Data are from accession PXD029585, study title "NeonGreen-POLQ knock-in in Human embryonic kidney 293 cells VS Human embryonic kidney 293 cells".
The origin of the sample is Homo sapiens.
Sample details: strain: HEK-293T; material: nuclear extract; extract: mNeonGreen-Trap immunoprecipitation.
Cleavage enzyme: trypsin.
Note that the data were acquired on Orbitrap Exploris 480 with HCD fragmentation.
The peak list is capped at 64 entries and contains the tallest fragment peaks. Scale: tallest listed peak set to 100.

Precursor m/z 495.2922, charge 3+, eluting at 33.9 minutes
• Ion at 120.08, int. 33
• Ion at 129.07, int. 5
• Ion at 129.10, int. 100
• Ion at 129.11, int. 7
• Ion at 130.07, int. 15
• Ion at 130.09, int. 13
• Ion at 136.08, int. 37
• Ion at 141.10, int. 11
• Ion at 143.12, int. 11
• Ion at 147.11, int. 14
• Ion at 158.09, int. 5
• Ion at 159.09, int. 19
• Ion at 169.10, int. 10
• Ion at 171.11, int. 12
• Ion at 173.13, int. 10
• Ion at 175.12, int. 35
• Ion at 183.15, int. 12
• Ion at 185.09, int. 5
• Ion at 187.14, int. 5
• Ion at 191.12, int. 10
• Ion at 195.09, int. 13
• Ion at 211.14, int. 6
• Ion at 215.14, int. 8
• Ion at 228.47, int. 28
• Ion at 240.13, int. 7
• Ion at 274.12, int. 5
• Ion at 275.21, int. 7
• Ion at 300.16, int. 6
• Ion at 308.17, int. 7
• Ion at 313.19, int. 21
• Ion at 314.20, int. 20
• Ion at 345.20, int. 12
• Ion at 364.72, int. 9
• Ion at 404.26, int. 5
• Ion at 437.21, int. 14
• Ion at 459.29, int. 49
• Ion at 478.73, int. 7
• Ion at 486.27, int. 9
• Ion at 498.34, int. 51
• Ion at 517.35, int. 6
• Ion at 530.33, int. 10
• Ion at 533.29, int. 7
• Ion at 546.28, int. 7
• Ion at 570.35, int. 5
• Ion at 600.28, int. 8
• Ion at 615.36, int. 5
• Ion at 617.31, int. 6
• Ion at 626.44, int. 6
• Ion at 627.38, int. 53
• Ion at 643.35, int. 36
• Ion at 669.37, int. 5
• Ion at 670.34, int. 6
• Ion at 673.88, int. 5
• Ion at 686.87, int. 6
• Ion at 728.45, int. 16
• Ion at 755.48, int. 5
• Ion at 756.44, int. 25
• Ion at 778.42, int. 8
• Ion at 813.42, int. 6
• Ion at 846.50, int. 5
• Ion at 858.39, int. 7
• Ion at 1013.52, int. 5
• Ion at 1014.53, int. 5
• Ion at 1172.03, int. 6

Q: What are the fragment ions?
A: y1 +K = 147.11 | y2 +K = 275.21 | y4 +PS = 459.29 | y5 +A = 530.33 | y6 +P = 627.38 | y6^2 = 314.20 | y7^2 +T = 364.72 | b6 = 643.35 | b7 +L = 756.44 | b13^2 = 669.37 | y1-H2O = 129.10 | y1-NH3 = 130.09 | a6 = 615.36 | a7 = 728.45 | int(PSK) = 313.19 | int(VSWL) = 486.27 | Imm-W = 159.09

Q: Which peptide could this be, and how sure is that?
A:
#1 KAAVSWLTPAPSKK - secure, 99%
Likely co-fragmented peptide: HGIEYQEKPLLR (3+, m/z 494.94): y1 = 175.12 | b2 = 195.09 | b3 = 308.17 | b4 = 437.21 | y4 = 498.34 | b5 = 600.28 | y6 = 755.48